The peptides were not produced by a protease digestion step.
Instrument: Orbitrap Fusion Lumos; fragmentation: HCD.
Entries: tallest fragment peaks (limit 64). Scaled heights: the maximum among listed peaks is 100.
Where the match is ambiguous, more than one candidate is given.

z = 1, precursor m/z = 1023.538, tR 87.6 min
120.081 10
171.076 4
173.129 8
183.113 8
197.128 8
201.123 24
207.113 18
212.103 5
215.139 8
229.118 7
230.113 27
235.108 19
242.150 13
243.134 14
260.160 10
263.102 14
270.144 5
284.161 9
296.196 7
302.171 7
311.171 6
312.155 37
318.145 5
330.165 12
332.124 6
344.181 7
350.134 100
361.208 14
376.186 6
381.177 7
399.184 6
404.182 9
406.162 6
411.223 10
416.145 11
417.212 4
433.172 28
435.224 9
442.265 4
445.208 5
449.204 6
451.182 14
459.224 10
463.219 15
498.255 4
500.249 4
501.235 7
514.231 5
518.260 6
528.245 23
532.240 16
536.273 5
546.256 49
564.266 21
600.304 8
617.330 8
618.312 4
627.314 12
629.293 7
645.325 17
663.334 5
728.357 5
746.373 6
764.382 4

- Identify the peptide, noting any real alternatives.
  SFDLTVTQL
Assignment confidence: 0.99
Alternatives: -

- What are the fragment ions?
  - Imm-F, 120.08
- a2+, 207.11
- b2+, 235.11
- y2-H2O+, 242.15
- y2+, 260.16
- internal TVT-H2O, 284.16
- internal TVT, 302.17
- internal DLT-H2O, 312.16
- internal DLT, 330.17
- b3+, 350.13
- y3+, 361.21
- internal FDL, 376.19
- a4+, 435.22
- y4-H2O+, 442.27
- b4-H2O+, 445.21
- b4+, 463.22
- a5+, 536.27
- b5-H2O+, 546.26
- b5+, 564.27
- b6-H2O+, 645.33
- b6+, 663.33
- b7-H2O+, 746.37
- b7+, 764.38

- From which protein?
  Ferroportin (SLC40A1, Q9NP59), residues 471 to 479.

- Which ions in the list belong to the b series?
  b2, b3, b4, b5, b6 and b7.

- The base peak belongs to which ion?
  The ion b3+ accounts for m/z 350.134: the first 3 residues (SFD), charge 1+.

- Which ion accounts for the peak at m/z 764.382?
  Peak m/z 764.382 -> b7+: the first 7 residues (SFDLTVT), charge 1+.